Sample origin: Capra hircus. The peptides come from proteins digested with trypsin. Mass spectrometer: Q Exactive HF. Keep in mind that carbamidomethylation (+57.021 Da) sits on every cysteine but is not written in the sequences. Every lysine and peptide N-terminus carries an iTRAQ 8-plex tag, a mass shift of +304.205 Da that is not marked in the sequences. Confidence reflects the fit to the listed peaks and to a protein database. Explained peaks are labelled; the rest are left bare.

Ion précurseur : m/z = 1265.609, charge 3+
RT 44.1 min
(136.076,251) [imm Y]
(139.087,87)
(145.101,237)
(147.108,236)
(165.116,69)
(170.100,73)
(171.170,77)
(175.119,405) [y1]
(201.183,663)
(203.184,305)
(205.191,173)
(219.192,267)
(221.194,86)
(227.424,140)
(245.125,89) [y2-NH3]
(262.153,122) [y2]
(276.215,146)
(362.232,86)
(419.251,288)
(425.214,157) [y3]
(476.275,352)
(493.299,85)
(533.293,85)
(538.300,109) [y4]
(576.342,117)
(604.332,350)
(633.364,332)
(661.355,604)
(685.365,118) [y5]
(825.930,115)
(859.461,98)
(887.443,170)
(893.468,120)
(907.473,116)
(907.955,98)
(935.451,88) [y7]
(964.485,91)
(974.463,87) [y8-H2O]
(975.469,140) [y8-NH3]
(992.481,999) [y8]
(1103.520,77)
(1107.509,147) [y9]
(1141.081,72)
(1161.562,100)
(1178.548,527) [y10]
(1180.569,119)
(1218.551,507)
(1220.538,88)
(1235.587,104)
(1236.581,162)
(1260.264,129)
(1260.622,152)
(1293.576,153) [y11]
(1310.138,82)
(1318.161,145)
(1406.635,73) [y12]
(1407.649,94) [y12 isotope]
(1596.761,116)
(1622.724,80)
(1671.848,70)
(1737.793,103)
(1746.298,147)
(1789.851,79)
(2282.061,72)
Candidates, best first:
1) DGQPESEDKYHTAPPQLDADGSYFLYSR | probable, 90%
Mods: only the fixed ones | Elemental formula: C154[13C]14H248N42[15N]2O56 | Matched intensity: 31% | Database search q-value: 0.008 | Precursor neutral mass: 3793.805 Da | Order not shown by the fragments: D1-Q16, S22-Y23